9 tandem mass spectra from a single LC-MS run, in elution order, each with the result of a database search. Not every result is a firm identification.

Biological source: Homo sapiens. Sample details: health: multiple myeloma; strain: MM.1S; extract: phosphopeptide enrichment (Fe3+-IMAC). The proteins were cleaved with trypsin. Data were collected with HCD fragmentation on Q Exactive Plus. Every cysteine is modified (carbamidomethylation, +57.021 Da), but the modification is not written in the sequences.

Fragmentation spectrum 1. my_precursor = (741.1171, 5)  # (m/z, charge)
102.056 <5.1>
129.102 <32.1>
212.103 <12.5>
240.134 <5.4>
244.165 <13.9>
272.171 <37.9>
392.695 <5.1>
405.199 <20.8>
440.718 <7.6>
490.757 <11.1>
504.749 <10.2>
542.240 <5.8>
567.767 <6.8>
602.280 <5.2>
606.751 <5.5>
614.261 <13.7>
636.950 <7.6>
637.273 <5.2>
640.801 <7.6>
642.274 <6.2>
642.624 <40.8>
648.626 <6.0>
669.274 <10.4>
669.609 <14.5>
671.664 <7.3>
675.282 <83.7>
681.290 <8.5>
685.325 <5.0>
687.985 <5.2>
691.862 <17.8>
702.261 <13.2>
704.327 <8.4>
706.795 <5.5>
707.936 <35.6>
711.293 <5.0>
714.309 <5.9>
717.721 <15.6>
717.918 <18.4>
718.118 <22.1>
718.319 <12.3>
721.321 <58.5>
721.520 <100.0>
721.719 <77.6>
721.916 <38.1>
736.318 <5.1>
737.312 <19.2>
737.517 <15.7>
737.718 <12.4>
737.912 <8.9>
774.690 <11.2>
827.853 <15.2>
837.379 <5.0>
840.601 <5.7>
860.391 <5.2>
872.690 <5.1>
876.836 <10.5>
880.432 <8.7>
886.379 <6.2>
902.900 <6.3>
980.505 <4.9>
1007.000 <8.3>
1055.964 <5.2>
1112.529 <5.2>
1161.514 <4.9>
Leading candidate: no peptide assigned

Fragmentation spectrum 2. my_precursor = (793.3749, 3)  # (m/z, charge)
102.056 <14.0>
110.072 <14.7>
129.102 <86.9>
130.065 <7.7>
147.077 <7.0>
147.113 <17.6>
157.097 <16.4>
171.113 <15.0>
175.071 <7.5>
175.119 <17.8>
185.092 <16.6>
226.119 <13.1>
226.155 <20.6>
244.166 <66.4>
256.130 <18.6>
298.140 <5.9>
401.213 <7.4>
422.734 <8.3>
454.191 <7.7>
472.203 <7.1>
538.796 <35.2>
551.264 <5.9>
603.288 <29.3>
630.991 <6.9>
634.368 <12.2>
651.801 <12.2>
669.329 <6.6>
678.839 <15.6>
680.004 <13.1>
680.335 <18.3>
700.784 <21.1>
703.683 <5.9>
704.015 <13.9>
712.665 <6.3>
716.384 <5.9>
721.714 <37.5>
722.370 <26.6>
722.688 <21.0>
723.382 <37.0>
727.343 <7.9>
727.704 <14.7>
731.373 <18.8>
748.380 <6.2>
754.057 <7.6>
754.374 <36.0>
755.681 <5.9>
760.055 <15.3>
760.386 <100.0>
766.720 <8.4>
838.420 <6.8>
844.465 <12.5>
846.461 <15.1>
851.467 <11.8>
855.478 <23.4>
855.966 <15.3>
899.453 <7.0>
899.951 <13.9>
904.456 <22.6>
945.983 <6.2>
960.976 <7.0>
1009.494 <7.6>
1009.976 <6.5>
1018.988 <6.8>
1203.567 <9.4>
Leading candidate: SSVDT(ph)PPRLST(ph)PQKGPSTHPK picked at isotope +1 - tentative; SSVDT(ph)PPRLS(ph)TPQKGPSTHPK picked at isotope +1 - doubtful
Peak assignments under the best match: 110.072 = immonium H, 129.102 = y1-18, 147.077 = a2, 147.113 = y1, 175.071 = b2, 226.155 = y2-18, 244.166 = y2, 256.130 = b3-18, 472.203 = b5-98, 538.796 = y10^2, 723.382 = y7, 851.467 = y8, 855.478 = y16-98^2, 904.456 = y16^2, 945.983 = y17-98^2

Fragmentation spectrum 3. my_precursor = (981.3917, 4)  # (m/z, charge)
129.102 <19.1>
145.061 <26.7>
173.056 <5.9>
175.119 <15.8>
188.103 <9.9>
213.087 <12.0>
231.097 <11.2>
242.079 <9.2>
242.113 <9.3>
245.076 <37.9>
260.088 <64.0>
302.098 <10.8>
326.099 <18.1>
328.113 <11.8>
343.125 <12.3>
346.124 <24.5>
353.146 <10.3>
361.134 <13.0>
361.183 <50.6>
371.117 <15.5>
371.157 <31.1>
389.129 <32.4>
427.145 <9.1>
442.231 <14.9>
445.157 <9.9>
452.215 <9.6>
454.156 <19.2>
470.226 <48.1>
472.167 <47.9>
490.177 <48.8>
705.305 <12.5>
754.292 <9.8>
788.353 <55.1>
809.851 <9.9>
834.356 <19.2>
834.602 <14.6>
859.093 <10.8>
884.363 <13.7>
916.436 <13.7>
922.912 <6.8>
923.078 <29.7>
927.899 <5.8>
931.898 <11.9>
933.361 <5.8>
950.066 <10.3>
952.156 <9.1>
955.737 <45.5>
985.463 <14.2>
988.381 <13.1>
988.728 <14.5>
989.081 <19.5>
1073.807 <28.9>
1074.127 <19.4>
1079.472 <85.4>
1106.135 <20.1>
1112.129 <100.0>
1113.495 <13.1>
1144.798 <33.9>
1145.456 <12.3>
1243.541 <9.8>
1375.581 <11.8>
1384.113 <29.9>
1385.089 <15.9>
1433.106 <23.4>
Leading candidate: SGDETPGSEVPGDKAAEEQGDDQDS(ph)EKS(ph)KPAGSDGER picked at isotope +1 - fairly confident
Peak assignments: 145.061 = b2, 175.119 = y1, 242.079 = b3-18, 242.113 = internal PGS, 260.088 = b3, 302.098 = internal GDE, 328.113 = internal DET-18, 346.124 = internal DET, 361.134 = a4, 361.183 = y3, 371.117 = b4-18, 371.157 = internal PGSE, 389.129 = b4, 470.226 = internal PGSEV, 472.167 = b5-18, 490.177 = b5, 754.292 = y13^2, 788.353 = y8, 884.363 = y16-98^2, 985.463 = y10-98, 988.381 = y27^3, 1144.798 = y32^3, 1433.106 = y27-98^2

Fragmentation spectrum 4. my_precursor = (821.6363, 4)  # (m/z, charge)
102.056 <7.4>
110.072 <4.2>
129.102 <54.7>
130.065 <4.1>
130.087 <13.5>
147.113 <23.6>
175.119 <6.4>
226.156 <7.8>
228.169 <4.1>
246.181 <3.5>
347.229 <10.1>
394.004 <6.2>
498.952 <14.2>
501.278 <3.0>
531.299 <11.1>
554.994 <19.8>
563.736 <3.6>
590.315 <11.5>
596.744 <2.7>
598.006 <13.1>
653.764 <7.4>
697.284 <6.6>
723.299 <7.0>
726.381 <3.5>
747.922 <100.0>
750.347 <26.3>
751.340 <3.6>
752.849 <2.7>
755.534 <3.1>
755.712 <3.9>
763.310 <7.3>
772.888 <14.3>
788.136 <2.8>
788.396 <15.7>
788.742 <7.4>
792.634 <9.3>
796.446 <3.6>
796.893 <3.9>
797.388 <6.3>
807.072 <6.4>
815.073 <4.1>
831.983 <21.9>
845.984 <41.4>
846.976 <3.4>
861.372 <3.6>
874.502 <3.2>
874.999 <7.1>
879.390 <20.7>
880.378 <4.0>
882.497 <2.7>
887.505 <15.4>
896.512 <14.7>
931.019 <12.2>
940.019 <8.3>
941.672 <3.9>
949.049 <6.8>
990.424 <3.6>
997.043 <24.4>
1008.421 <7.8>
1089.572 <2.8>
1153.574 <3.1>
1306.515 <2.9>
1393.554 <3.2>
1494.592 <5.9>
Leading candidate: VKTTPLRRPTETNPVTSNS(ph)DEECNETVK picked at isotope +1 - confident
Peak assignments: 102.056 = immonium E, 129.102 = y1-18, 130.087 = y1-17, 147.113 = y1, 228.169 = b2, 246.181 = y2, 347.229 = y3, 498.952 = b13^3, 531.299 = b14^3, 590.315 = y5, 596.744 = y10-98^2, 598.006 = b16^3, 653.764 = y11-98^2, 697.284 = y12-98^2, 747.922 = b13^2, 750.347 = y6, 796.446 = b14^2, 796.893 = precursor-98^4, 845.984 = b15^2, 861.372 = y7-18, 879.390 = y7, 887.505 = b16-18^2, 896.512 = b16^2, 931.019 = b17-18^2, 940.019 = b17^2, 990.424 = y8-18, 997.043 = b18^2, 1008.421 = y8, 1153.574 = b21-98^2, 1306.515 = y11-98, 1393.554 = y12-98, 1494.592 = y13-98

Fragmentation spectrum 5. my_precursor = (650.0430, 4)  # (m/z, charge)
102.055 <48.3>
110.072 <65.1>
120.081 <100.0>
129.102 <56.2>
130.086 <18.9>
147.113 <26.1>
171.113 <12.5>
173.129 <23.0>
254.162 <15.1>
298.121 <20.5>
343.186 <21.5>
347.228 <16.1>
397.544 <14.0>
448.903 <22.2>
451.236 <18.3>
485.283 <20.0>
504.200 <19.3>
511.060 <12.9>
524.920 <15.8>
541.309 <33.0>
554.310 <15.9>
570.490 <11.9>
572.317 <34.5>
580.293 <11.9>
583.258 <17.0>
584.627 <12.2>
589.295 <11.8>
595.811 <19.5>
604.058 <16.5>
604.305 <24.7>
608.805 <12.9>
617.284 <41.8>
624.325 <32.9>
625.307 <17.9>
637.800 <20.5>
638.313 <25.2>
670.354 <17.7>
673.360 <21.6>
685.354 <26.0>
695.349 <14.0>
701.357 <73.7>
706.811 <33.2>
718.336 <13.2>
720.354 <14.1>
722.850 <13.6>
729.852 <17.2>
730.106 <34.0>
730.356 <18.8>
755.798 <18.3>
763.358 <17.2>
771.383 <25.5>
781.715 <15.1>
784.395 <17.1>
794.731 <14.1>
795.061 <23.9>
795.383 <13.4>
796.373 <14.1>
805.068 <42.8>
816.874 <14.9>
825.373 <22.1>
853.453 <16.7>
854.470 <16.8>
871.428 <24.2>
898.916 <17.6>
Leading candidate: LRAGSSEFDS(ph)EHNLTSNEGHSLK picked at isotope +2 - confident
Peak assignments: 102.055 = immonium E, 110.072 = immonium H, 120.081 = immonium F, 129.102 = y1-18, 130.086 = y1-17, 147.113 = y1, 347.228 = y3, 485.283 = b5, 504.200 = b13^3, 541.309 = y5, 554.310 = b6-18, 572.317 = b6, 670.354 = y6, 673.360 = a7, 701.357 = b7, 706.811 = b13-98^2, 755.798 = b13^2, 763.358 = b14-98^2, 784.395 = y7, 825.373 = y15-98^2, 871.428 = y8, 898.916 = y16-98^2

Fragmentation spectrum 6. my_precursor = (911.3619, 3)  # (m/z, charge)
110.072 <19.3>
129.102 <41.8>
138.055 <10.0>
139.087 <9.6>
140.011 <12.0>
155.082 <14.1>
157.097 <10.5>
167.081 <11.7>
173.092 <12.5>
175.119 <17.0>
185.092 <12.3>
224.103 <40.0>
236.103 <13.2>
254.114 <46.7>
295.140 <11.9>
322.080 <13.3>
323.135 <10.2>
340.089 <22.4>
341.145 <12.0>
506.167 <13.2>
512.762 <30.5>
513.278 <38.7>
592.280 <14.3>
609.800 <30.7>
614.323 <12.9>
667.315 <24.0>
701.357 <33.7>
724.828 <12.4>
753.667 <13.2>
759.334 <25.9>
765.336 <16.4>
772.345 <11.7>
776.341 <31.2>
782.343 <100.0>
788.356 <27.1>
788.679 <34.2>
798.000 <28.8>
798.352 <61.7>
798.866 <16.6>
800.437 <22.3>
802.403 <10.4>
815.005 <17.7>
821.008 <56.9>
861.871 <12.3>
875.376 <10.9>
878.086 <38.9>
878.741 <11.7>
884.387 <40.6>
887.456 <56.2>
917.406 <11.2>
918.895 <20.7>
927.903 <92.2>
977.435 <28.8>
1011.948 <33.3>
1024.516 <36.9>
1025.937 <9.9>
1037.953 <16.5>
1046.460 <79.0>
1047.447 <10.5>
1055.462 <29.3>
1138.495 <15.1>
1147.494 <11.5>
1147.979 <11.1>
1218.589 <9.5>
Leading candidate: ATS(ph)PSSS(ph)VSGDFDDGHHSVSTPGPSR picked at isotope +1 - fairly confident; ATS(ph)PSS(ph)SVSGDFDDGHHSVSTPGPSR picked at isotope +1 - doubtful
Peak assignments under the best match: 110.072 = immonium H, 155.082 = b2-18, 157.097 = internal PS-28, 167.081 = internal PS-18, 173.092 = b2, 175.119 = y1, 185.092 = internal PS, 322.080 = b3-18, 340.089 = b3, 506.167 = b5-18, 512.762 = y10^2, 513.278 = y5, 609.800 = y12^2, 614.323 = y6, 667.315 = y13^2, 701.357 = y7, 724.828 = y14^2, 798.000 = y23^3, 875.376 = y17-18^2, 884.387 = y17^2, 887.456 = y9, 918.895 = y18-18^2, 927.903 = y18^2, 977.435 = y19^2, 1011.948 = y20-98^2, 1024.516 = y10, 1055.462 = y21-98^2, 1218.589 = y12

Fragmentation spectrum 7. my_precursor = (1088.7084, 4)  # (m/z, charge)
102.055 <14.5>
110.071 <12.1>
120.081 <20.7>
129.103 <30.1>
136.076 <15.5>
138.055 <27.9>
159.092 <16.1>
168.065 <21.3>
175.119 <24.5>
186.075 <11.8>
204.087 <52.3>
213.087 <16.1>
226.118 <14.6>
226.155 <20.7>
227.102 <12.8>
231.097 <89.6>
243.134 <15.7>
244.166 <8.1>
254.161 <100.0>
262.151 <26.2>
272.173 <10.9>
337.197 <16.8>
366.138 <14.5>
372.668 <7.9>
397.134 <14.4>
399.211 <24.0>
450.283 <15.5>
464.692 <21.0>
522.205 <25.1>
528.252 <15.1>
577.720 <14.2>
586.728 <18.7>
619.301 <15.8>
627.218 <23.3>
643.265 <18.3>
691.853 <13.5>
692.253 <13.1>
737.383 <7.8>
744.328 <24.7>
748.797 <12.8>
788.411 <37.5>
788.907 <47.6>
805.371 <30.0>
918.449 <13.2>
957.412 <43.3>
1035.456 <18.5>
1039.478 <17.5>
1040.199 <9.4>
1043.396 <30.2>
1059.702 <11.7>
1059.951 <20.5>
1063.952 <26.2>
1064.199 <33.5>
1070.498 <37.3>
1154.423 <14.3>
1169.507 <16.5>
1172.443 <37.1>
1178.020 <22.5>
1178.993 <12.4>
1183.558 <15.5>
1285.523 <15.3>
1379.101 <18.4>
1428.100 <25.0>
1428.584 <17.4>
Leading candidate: RPT(ph)LAWLEDSSSCSDIPKLEGDSDDLLEDS(ph)DSEEHSR picked at isotope +1 - confident
Peak assignments: 102.055 = immonium E, 110.071 = immonium H, 159.092 = immonium W, 175.119 = y1, 226.155 = internal PK, 243.134 = internal LE, 254.161 = b2, 262.151 = y2, 337.197 = b3-98, 372.668 = y6^2, 399.211 = y3, 450.283 = b4-98, 464.692 = y8-98^2, 522.205 = y9-98^2, 528.252 = y4, 586.728 = y10-98^2, 619.301 = b5, 643.265 = y11-98^2, 692.253 = y11^2, 744.328 = y6, 748.797 = y12^2, 805.371 = b6, 918.449 = b7, 1043.396 = y9-98, 1063.952 = precursor-98^4, 1064.199 = precursor-98^4 13C, 1172.443 = y10-98, 1178.020 = y21-98^2, 1183.558 = b20^2, 1285.523 = y11-98, 1379.101 = b25-98^2, 1428.100 = b25^2

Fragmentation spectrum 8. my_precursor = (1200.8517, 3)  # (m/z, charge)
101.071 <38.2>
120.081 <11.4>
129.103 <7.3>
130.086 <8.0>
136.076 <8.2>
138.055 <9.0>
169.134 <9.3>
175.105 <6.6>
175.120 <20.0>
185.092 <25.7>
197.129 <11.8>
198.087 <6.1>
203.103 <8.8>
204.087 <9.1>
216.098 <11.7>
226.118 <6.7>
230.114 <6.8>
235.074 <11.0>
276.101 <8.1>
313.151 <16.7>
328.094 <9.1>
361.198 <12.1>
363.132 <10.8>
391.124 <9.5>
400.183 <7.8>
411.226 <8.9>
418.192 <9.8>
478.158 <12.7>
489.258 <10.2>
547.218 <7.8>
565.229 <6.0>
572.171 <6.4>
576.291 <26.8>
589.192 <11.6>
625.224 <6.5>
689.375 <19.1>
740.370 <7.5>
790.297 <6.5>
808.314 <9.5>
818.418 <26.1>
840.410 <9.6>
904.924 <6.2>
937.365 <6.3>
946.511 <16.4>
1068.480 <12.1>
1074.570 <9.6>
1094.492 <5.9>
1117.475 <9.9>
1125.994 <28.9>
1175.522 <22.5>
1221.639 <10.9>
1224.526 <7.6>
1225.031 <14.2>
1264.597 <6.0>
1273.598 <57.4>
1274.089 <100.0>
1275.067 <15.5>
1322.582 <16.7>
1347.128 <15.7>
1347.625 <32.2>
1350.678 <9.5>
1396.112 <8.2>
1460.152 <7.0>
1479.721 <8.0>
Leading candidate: TTQSM(ox)QDFPVVDS(ph)EEEAEEEFQKELSQWR picked at isotope +2 - confident
Peak assignments: 101.071 = immonium Q, 120.081 = immonium F, 169.134 = internal PV-28, 175.105 = a2, 175.120 = y1, 185.092 = b2-18, 197.129 = internal PV, 198.087 = internal QS-18, 203.103 = b2, 216.098 = internal QS, 230.114 = internal TQ, 235.074 = internal SM(ox), 276.101 = internal M(ox)Q, 313.151 = b3-18, 361.198 = y2, 363.132 = internal QSM(ox), 400.183 = b4-18, 411.226 = internal PVVD, 418.192 = b4, 478.158 = internal SM(ox)QD, 489.258 = y3, 547.218 = b5-18, 565.229 = b5, 576.291 = y4, 689.375 = y5, 740.370 = y11^2, 790.297 = b7-18, 808.314 = b7, 818.418 = y6, 840.410 = y13^2, 904.924 = y14^2, 937.365 = b8-18, 946.511 = y7, 1068.480 = y17-98^2, 1074.570 = y8, 1117.475 = y17^2, 1125.994 = y18-98^2, 1175.522 = y19-98^2, 1221.639 = y9, 1224.526 = y19^2, 1225.031 = y19^2 13C, 1273.598 = y21-98^2, 1274.089 = y21-98^2 13C, 1322.582 = y21^2, 1347.128 = y22-98^2, 1347.625 = y22-98^2 13C, 1350.678 = y10, 1396.112 = y22^2, 1479.721 = y11

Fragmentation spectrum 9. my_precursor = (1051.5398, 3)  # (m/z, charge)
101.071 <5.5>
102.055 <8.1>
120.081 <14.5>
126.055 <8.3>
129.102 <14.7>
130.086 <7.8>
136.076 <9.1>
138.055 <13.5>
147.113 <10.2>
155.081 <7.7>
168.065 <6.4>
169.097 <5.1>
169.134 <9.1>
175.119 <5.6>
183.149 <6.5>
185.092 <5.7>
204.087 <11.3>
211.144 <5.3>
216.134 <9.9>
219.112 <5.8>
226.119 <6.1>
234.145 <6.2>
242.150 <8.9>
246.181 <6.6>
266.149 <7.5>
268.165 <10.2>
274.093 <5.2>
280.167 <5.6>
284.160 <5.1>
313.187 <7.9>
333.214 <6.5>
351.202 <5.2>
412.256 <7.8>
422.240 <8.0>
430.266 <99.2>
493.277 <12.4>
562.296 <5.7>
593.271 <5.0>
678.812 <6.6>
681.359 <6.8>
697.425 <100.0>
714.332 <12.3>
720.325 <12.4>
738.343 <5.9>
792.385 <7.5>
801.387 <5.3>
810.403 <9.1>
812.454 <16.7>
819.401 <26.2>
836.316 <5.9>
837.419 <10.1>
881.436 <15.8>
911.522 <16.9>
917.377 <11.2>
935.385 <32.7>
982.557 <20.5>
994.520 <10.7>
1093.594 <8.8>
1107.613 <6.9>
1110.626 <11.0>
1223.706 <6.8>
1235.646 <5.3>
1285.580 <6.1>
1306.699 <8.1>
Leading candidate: EGASS(ph)PVQVPGPVAASTEALLQAVDPGLPSVK picked at isotope +1 - leaning; EGAS(ph)SPVQVPGPVAASTEALLQAVDPGLPSVK picked at isotope +1 - doubtful
Peak assignments under the best match: 101.071 = immonium Q, 102.055 = a1, 129.102 = y1-18, 130.086 = y1-17, 147.113 = y1, 155.081 = internal PG, 183.149 = internal LP-28, 185.092 = internal PS, 211.144 = internal LP, 242.150 = internal LQ, 246.181 = y2, 266.149 = internal PSV-18, 268.165 = internal PVA, 284.160 = internal PSV, 313.187 = internal LQA, 333.214 = y3, 351.202 = internal VPGP, 412.256 = y4-18, 422.240 = internal PGPVA, 430.266 = y4, 493.277 = internal PGPVAA, 697.425 = y7, 738.343 = b8-98, 812.454 = y8, 836.316 = b8, 837.419 = b9-98, 911.522 = y9, 917.377 = b9-18, 935.385 = b9, 982.557 = y10, 1093.594 = y11-17, 1110.626 = y11, 1223.706 = y12, 1285.580 = b13